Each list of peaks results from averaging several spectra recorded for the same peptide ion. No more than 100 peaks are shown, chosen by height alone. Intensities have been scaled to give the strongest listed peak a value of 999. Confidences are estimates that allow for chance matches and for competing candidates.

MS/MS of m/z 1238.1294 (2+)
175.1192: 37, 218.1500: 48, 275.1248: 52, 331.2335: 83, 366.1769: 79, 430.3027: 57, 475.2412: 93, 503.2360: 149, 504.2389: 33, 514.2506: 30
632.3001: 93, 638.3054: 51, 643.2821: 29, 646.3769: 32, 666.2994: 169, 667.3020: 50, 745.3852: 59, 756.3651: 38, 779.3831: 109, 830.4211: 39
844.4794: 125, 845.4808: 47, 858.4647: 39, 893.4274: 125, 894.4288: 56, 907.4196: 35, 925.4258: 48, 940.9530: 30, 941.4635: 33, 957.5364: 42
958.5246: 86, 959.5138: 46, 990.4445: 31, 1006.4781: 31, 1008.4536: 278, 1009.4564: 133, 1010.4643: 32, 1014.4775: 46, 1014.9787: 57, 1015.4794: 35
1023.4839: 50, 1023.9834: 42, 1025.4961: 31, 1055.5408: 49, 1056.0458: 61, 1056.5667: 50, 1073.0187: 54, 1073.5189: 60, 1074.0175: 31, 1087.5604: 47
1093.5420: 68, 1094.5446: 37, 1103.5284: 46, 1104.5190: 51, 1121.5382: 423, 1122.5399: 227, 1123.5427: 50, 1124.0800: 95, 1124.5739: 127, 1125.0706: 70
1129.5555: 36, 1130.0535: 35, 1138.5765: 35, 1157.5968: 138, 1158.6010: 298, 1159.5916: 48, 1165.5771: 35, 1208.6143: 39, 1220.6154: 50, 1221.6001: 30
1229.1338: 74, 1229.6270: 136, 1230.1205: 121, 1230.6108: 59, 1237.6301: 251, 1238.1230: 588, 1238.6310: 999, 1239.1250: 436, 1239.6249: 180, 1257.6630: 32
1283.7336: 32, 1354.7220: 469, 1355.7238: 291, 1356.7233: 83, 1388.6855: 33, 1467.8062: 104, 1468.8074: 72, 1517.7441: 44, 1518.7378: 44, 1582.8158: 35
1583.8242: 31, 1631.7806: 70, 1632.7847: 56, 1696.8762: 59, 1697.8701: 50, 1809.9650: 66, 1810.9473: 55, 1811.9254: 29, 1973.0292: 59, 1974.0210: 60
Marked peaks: prec 2+ M+1 at 1238.6310, prec 2+ at 1238.1230, y13 at 1354.7220, prec 2+ M+2 at 1239.1250, b9 at 1121.5382, y13 M+1 at 1355.7238, b8 at 1008.4536, b9 M+1 at 1122.5399, prec 2+ M+3 at 1239.6249, b5 at 666.2994, b4 at 503.2360, prec-NH3 2+ at 1229.6270, b8 M+1 at 1009.4564, y20 2+ M+1 at 1124.5739, b7 at 893.4274, y8 at 844.4794, prec-NH3 2+ M+1 at 1230.1205, b6 at 779.3831, y14 at 1467.8062, y20 2+ at 1124.0800, a4 at 475.2412, y9 at 958.5246, y3 at 331.2335, y13 M+2 at 1356.7233, b3 at 366.1769, prec-H2O 2+ at 1229.1338, y14 M+1 at 1468.8074, y20 2+ M+2 at 1125.0706, b14 at 1631.7806, a9 at 1093.5420, y17 at 1809.9650, y19 2+ M+1 at 1056.0458, b19 2+ M+1 at 1073.5189, y18 M+1 at 1974.0210, y16 at 1696.8762, y18 at 1973.0292, prec-NH3 2+ M+2 at 1230.6108, y4 at 430.3027, b18-H2O 2+ M+1 at 1014.9787, b7 M+1 at 894.4288, b14 M+1 at 1632.7847, y17 M+1 at 1810.9473, b19 2+ at 1073.0187, int(HH) at 275.1248, b11 2+ at 638.3054, b9-NH3 at 1104.5190, b9 M+2 at 1123.5427, b5 M+1 at 667.3020, b18 2+ at 1023.4839, y16 M+1 at 1697.8701, y19 2+ at 1055.5408, y2 at 218.1500, y8 M+1 at 845.4808, y10 at 1087.5604, b9-H2O at 1103.5284, b18-H2O 2+ at 1014.4775, y9 M+1 at 959.5138, b13 at 1517.7441, b13 M+1 at 1518.7378, b18 2+ M+1 at 1023.9834, a9 M+1 at 1094.5446, b20 2+ at 1129.5555, b18-H2O 2+ M+2 at 1015.4794, b20 2+ M+1 at 1130.0535, b4 M+1 at 504.2389, b12 at 1388.6855, y6 at 646.3769, b8 M+2 at 1010.4643, y12 at 1257.6630, b8-H2O at 990.4445, b19 2+ M+2 at 1074.0175, int(PTSEV) at 514.2506, y17 M+2 at 1811.9254
Putative peptide: LDHHYLNDIPGLENPTSEVLAK [0.99]
PTMs: none; Chemical formula: C110H171N29O36; Share of listed intensity explained: 83%; Bond coverage: 17 of 21; Protein match: 6-carboxy-5,6,7,8-tetrahydropterin synthase (queD, P65870); Protein's organism: Escherichia coli; Stretches of unproven order: L1-D2, P15-T16, S17-E18, A21-K22

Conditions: The sample originates from Escherichia coli. MS2 fragmentation method: HCD.